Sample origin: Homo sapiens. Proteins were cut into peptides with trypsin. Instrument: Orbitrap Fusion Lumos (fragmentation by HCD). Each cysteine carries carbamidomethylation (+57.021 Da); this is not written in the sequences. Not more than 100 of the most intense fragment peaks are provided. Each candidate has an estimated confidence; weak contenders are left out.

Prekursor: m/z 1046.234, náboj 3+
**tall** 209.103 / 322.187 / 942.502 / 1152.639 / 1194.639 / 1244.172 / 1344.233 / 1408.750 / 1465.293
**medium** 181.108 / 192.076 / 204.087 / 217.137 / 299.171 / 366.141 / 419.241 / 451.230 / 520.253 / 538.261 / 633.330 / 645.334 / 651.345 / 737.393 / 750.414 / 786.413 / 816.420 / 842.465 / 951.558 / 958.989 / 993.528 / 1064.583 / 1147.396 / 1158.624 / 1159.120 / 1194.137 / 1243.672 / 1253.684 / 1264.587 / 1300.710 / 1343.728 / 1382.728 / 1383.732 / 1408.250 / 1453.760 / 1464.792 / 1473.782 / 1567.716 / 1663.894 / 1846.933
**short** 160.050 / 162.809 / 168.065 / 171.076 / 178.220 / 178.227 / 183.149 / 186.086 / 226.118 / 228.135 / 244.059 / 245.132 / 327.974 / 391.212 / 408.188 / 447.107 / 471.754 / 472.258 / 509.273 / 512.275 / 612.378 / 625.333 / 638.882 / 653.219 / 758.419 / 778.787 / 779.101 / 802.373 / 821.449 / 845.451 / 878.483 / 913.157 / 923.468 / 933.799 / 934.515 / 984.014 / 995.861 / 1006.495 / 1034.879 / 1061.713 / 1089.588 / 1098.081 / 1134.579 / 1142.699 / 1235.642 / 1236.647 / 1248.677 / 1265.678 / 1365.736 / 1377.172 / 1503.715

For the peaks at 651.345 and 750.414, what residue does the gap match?
Difference 99.069, in line with valine (V) (residue mass 99.068).

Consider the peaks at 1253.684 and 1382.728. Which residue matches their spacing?
Subtraction gives 129.044, which matches the residue mass of glutamate (E) (129.043).

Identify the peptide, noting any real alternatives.
AHLESLVASRPSPQPLAETPIPSLPEFPR 99%

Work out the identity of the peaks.
ion	m/z
a2	181.108
b2	209.103
b4 2+	226.118
b3	322.187
y3	419.241
b4	451.230
y8 2+	471.754
b5-H2O	520.253
b5	538.261
b6-H2O	633.330
y5	645.334
b6	651.345
b14 2+	737.393
b7	750.414
y6	758.419
b8	821.449
b16 2+	842.465
y7	845.451
y8	942.502
b19-H2O 2+	984.014
b10	1064.583
b21-NH3 2+	1089.588
y10	1152.639
y21 2+	1158.624
y21 2+ 13C	1159.120
y22 2+	1194.137
y22 2+ 13C	1194.639
y23 2+	1243.672
y23 2+ 13C	1244.172
b12	1248.677
y11	1253.684
y25 2+	1343.728
y25 2+ 13C	1344.233
y12	1382.728
y12 13C	1383.732
y26 2+	1408.250
y26 2+ 13C	1408.750
y13	1453.760
y27 2+	1464.792
y27 2+ 13C	1465.293
b14	1473.782
y15	1663.894

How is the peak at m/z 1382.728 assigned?
At m/z 1382.728 the ion is y12, which denotes the last 12 residues (ETPIPSLPEFPR), charge 1+.